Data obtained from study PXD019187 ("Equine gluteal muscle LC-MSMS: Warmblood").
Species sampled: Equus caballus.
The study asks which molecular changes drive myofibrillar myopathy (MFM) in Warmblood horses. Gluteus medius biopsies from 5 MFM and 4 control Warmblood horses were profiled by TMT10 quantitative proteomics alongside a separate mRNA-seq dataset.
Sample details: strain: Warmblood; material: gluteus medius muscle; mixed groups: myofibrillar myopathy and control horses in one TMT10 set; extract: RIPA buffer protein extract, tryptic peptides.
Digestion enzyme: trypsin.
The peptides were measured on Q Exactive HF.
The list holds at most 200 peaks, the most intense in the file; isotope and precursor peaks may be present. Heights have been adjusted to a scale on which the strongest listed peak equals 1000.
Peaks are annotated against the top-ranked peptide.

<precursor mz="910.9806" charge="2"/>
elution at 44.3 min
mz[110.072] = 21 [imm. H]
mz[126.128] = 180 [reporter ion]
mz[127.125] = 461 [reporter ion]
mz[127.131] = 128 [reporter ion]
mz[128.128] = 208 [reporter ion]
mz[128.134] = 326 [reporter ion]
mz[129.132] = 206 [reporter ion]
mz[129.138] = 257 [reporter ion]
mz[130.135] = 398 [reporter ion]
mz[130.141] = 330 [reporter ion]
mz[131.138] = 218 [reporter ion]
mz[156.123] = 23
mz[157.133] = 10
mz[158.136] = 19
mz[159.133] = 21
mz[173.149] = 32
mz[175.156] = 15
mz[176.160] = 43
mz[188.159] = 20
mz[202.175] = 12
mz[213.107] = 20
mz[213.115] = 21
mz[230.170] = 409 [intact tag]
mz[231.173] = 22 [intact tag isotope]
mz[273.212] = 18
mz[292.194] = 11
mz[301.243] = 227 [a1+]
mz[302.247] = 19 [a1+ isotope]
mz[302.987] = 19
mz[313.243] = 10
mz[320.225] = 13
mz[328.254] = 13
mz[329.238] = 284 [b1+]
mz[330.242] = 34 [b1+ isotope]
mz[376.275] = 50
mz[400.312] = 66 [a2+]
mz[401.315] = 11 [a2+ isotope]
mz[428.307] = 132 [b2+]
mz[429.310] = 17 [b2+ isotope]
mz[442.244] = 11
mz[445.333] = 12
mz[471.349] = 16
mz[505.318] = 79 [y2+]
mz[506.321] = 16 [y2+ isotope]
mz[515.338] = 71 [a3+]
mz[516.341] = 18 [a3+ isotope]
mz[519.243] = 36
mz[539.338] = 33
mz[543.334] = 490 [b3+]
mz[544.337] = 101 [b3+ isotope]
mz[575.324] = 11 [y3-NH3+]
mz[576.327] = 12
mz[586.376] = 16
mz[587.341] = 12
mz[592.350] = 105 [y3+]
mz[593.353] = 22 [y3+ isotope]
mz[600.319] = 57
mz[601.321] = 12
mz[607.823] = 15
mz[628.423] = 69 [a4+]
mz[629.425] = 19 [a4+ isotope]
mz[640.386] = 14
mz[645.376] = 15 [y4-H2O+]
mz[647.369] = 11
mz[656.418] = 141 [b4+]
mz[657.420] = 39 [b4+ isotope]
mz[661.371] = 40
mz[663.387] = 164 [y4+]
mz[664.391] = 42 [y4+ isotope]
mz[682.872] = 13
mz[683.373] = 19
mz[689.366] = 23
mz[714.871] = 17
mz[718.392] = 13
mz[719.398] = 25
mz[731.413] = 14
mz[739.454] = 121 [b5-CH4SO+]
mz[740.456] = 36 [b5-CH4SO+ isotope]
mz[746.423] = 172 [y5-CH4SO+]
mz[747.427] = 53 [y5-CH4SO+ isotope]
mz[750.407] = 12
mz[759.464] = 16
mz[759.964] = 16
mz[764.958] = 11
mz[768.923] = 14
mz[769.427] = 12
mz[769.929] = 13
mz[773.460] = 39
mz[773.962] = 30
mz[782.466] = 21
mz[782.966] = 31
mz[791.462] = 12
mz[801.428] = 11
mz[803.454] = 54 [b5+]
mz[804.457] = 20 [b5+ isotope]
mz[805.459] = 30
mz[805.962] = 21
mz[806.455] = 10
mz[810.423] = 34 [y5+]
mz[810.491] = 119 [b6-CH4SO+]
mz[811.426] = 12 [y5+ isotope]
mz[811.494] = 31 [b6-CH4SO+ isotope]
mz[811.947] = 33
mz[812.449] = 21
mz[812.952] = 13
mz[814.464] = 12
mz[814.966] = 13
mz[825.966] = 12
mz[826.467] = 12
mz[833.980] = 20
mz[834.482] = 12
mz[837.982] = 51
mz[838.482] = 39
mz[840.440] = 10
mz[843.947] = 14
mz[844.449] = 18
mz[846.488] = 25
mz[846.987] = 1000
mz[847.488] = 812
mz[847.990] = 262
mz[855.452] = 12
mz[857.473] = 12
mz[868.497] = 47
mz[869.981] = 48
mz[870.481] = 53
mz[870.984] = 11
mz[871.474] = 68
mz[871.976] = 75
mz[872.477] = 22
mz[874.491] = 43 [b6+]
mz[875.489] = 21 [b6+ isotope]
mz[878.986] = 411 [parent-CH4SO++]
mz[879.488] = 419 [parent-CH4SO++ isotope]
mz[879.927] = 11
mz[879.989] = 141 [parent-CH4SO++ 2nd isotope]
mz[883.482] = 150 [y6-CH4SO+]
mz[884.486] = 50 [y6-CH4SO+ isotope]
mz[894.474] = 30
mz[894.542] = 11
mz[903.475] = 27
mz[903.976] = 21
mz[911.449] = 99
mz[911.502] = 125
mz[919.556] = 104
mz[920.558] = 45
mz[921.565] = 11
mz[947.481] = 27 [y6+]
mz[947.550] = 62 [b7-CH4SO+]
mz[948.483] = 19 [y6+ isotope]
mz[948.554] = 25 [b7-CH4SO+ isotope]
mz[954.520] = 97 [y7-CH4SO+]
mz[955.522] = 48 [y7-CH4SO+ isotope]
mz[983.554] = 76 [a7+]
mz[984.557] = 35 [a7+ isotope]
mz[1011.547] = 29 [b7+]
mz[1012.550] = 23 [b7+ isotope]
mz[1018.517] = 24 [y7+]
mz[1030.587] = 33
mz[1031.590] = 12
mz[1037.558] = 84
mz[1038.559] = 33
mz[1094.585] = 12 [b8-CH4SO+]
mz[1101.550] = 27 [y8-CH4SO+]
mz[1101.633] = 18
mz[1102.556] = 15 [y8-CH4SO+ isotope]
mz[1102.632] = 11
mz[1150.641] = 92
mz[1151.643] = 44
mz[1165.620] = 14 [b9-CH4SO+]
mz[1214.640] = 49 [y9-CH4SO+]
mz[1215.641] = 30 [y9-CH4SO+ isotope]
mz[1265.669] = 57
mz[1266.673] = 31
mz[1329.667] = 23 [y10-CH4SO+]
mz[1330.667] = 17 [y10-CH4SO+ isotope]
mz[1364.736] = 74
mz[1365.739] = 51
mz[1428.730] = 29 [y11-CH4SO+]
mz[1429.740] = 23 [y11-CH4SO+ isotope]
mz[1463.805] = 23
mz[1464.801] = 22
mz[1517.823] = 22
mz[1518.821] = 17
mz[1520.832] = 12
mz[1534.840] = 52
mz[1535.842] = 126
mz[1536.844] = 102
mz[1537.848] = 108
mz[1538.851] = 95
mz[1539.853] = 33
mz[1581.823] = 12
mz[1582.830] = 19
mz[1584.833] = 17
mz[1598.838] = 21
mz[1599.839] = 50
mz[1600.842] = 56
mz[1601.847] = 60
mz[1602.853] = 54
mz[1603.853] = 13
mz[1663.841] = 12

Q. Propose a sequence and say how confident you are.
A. (tmt)-VVDLM(ox)AHM(ox)ASK(tmt)E
Posterior probability: 99%

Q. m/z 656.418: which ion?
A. m/z 656.418 is due to b4+, that is, the first 4 residues (VVDL), charge 1+.